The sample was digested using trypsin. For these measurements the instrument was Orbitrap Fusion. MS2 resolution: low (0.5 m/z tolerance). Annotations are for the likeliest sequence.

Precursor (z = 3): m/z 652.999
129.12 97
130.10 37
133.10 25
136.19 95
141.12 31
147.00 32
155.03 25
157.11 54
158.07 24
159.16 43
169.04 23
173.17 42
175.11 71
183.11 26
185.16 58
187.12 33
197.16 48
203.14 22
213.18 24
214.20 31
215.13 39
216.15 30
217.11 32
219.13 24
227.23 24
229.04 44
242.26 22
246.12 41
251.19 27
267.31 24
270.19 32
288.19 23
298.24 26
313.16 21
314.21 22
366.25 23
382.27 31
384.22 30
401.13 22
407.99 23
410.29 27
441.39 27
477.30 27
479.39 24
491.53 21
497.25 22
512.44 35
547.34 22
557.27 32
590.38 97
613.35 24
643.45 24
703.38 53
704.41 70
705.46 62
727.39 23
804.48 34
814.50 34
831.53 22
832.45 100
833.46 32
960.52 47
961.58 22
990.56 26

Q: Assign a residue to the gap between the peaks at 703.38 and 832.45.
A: That is a gap of 129.07, so it matches glutamate (E) (residue mass 129.04).

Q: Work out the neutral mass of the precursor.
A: 1955.975 Da, where the mass equals 3 times (m/z − 1.00728).

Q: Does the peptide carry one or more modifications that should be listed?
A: Yes, the following: cyclisation to pyroglutamate on the N-terminus and oxidation on M5.

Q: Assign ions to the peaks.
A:
m/z 175.11: y1 +R
m/z 246.12: y2 +A
m/z 590.38: y5 +SQE
m/z 703.38: y6 +I
m/z 832.45: y7 +E
m/z 960.52: y8 +K
m/z 831.53: y14++
m/z 410.29: b4
m/z 557.27: b5 +M(ox)
m/z 157.11: y1-H2O
m/z 197.16: a2
m/z 833.46: y7 isotope
m/z 961.58: y8 isotope

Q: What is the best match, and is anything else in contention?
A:
1. (pyro)-QLANM(ox)VNNLKEISQEAR: near certain

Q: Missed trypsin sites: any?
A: The number of missed sites is 1: after K10.

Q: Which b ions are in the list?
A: b4 and b5.